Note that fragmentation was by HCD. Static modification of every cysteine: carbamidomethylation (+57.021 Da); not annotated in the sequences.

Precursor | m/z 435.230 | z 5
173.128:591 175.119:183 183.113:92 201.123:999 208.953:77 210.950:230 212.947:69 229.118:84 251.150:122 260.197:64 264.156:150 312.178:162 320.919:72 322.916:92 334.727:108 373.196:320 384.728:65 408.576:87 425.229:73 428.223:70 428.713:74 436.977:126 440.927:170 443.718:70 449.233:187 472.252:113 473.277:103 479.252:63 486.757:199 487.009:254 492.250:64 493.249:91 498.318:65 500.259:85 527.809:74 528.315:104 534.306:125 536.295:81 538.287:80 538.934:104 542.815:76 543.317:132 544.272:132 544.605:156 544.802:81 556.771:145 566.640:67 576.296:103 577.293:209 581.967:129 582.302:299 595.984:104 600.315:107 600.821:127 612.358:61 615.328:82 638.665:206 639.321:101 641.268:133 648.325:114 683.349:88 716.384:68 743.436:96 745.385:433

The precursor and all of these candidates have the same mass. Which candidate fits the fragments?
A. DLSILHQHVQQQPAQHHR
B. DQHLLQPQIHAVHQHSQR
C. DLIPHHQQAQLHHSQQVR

A fits best.

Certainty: 99%
Assignments: 201.123 -> a2, 745.385 -> y6, 373.196 -> y6^2, 577.293 -> y4, 449.233 -> y3, 175.119 -> y1, 312.178 -> y2, 544.605 -> y13^3 iso1, 556.771 -> y9-NH3^2, 544.272 -> y13^3, 581.967 -> y14^3, 493.249 -> int(QHVQ), 683.349 -> y11^2, 229.118 -> b2, 428.713 -> y7-NH3^2